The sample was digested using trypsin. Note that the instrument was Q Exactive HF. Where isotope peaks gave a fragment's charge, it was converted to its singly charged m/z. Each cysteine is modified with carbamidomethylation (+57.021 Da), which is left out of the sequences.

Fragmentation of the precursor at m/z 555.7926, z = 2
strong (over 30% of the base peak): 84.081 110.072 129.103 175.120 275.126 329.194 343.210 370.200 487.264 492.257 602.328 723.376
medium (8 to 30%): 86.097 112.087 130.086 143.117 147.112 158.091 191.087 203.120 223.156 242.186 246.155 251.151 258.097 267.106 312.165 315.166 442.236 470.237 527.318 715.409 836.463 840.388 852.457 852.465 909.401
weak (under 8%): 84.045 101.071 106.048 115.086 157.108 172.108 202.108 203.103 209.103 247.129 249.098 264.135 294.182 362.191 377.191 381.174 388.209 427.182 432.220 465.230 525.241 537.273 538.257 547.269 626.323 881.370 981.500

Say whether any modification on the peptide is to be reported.
No modification to report.

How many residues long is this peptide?
10 residues.

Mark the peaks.
y1+ +R: 175.120
y2+ +A: 246.155
y3+ +P: 343.210
y6+ +PAD: 626.323
y7+ +P: 723.376
y7++: 362.191
y8+ +L: 836.463
y9++ +H: 487.264
b2+ +HH: 275.126
b3+ +L: 388.209
y1-H2O+: 157.108
y1-NH3+: 158.091
b3-H2O+: 370.200
a2+: 247.129
HL-CO internal: 223.156
HL internal: 251.151
PPAD internal: 381.174
Imm-L/I: 86.097
Imm-H: 110.072
Imm-R-NH3: 112.087

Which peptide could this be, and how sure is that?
{"HHLPPADPAR": "almost certain"}

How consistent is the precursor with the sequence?
The error is -2.1 ppm relative to the theoretical m/z of 555.7938.

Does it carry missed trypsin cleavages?
Zero.

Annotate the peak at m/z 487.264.
The ion y9++ gives the peak at m/z 487.264; it corresponds to the last 9 residues (HLPPADPAR), charge 2+.

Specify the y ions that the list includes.
y1, y2, y3, y6, y7, y8 and y9.